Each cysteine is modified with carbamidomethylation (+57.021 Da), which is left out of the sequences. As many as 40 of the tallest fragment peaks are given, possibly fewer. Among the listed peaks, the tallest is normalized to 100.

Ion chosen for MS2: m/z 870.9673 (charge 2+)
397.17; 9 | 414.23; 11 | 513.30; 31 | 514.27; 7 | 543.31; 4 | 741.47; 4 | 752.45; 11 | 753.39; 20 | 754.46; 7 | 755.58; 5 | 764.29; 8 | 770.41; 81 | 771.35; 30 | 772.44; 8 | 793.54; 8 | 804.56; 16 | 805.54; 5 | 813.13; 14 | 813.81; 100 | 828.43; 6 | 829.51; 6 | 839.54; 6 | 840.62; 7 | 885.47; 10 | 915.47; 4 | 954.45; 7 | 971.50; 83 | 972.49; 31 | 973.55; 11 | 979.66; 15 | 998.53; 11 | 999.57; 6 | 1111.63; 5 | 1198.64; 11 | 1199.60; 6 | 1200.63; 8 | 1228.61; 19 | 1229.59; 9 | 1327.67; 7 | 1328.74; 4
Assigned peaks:
* 414.23 = y(4)
* 513.30 = y(5)
* 770.41 = y(7)
* 885.47 = y(8)
* 998.53 = y(9)
* 1111.63 = y(10)
* 1198.64 = y(11)
* 764.29 = y(14)(2+)
* 813.81 = y(15)(2+)
* 543.31 = b(5)
* 971.50 = b(9)
* 1228.61 = b(11)
* 1327.67 = b(12)
* 397.17 = y(4)-NH3
* 752.45 = y(7)-H2O
* 753.39 = y(7)-NH3
* 804.56 = y(15)-H2O(2+)
* 839.54 = b(8)-NH3
* 954.45 = b(9)-NH3
* 828.43 = a(8)
* 1200.63 = a(11)
* 514.27 = y(5)+i
* 754.46 = y(7)-NH3+i
* 771.35 = y(7)+i
* 972.49 = b(9)+i
* 999.57 = y(9)+i
* 1199.60 = y(11)+i
* 1229.59 = b(11)+i
* 1328.74 = b(12)+i
Peptide candidates:
#1 DVATRSIIDQEVPAAR: 99%
Calculated monoisotopic mass: 1739.9166 Da; Backbone bonds with an ion: 9 of 15; Source protein: Carbamoyl phosphate synthase arginine-specific large chain, mitochondrial (arg4, O94313); Protein positions: 939-954; Species: Schizosaccharomyces pombe; Observed mass: 1739.920 Da; Residues the ladder does not order: A3-R5, Q10-E11, P13-R16

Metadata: Sampled organism(s): Schizosaccharomyces pombe OY26. Sample details: strain: oy26; material: whole cell lysate; extract: in-gel digest with AspN. Peptides were produced with Asp-N as the protease. Fragmentation was carried out by CID, with LTQ Orbitrap Elite as the instrument. Expect fragment mass errors of up to 0.5 m/z.